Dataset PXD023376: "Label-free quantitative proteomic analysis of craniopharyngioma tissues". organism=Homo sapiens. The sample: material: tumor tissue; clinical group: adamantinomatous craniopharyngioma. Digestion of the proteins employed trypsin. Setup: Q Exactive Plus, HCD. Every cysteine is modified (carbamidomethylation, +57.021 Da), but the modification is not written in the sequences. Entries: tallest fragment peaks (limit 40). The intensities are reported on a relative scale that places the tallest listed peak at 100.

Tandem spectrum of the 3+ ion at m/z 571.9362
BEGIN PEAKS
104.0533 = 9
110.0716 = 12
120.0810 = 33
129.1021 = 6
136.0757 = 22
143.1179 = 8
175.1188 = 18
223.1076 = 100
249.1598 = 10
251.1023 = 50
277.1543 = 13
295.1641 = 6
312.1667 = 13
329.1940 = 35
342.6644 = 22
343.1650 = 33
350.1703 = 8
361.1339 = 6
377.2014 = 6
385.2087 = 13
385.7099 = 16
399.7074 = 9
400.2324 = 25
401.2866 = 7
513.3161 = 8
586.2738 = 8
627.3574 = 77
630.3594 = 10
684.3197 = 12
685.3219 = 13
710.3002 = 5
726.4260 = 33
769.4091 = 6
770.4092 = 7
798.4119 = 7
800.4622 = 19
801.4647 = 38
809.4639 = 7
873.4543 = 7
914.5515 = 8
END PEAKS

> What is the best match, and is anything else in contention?
SYVSSGEMM[Oxidation]VGGLAPGR
Confidence in the match: high, 85%
Competing matches: SYVSSGEM[Oxidation]MVGGLAPGR - very low, 15%

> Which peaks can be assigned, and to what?
175.1188 = y1 | 329.1940 = y3 | 400.2324 = y4 | 513.3161 = y5 | 627.3574 = y7 | 726.4260 = y8 | 873.4543 = y9 | 251.1023 = b2 | 350.1703 = b3 | 710.3002 = b7 | 312.1667 = y3-NH3 | 277.1543 = y6-NH3++ | 809.4639 = y9-CH4SO | 223.1076 = a2 | 361.1339 = int(SSGE) | 104.0533 = immonium M | 136.0757 = immonium Y

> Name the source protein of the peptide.
Glial fibrillary acidic protein (GFAP, P14136), residues 13 to 29.

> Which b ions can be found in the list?
b2, b3 and b7.